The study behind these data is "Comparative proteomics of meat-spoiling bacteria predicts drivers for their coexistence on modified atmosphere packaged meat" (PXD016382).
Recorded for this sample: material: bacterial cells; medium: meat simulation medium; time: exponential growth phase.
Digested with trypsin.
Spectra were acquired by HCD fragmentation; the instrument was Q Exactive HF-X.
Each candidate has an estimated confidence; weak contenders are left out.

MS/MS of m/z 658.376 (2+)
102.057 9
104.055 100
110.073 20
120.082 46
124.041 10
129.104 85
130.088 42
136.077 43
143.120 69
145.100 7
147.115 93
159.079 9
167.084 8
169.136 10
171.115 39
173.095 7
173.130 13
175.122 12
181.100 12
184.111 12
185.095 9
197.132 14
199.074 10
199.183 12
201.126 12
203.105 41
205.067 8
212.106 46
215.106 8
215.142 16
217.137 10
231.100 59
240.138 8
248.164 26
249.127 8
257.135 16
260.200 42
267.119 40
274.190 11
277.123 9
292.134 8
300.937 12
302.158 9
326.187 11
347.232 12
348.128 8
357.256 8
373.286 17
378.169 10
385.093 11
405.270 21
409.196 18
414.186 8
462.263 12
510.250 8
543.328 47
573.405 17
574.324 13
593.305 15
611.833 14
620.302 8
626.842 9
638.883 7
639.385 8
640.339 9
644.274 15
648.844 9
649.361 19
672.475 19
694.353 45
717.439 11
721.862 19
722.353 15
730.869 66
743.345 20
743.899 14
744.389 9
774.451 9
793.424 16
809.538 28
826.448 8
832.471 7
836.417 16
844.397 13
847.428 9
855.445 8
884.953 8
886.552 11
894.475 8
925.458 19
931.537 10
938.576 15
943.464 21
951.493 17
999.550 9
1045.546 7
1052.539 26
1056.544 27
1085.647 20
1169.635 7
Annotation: E immonium = 102.06, H immonium = 110.07, F immonium = 120.08, y(1)-H2O+ = 129.10, y(1)-NH3+ = 130.09, y(1)+ = 147.12, a(2)+ = 203.11, b(2)+ = 231.10, y(2)+ = 260.20, y(3)+ = 373.29, b(3)+ = 378.17, y(7)++ = 405.27, y(9)++ = 543.33, y(5)+ = 573.41, b(5)+ = 644.27, y(6)+ = 672.48, b(6)+ = 743.35, y(7)+ = 809.54, b(7)+ = 844.40, b(8)-H2O+ = 925.46, y(8)+ = 938.58, b(8)+ = 943.46, b(9)+ = 1056.54, y(9)+ = 1085.65, b(10)+ = 1169.64
Sequence: TEFEHVTVLLK [99%]
Formula: C61H98N14O18; Calculated mass: 1314.7184 Da; Backbone bonds with an ion: 9 of 10; Measured neutral mass: 1314.737 Da; Order not fixed by the main ion series: T1-E2